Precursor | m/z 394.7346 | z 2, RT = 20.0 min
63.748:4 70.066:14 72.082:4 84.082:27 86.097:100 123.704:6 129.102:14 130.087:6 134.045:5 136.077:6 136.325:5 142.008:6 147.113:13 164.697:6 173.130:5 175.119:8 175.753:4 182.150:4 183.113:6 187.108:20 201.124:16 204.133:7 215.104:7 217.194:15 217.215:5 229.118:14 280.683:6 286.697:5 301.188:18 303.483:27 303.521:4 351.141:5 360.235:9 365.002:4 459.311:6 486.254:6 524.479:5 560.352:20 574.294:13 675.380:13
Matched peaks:
Imm-L/I: 86.10
Imm-K-NH3: 84.08
y5: 560.35
a2: 201.12
y1-H2O: 129.10
b2: 229.12
y1: 147.11
y6: 675.38
y3: 360.24
y5++: 280.68
b5: 486.25
y4: 459.31
y1-NH3: 130.09
Imm-V: 72.08
Candidate sequences:
1) IDTVGRK (confident, 99%)
Modified residues: none | Formula: C33H61N11O11 | Share of listed intensity explained: 54% | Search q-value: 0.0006 | Residues whose order the peaks leave open: none

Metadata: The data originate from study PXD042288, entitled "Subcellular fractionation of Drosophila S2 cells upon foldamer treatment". The biological material was derived from Drosophila melanogaster. Conditions of this sample: material: cultured cells; medium: Schneider's Drosophila medium; time: 48 h. Enzymatic digestion was performed using trypsin. Instrument = Q Exactive HF; fragmentation = HCD.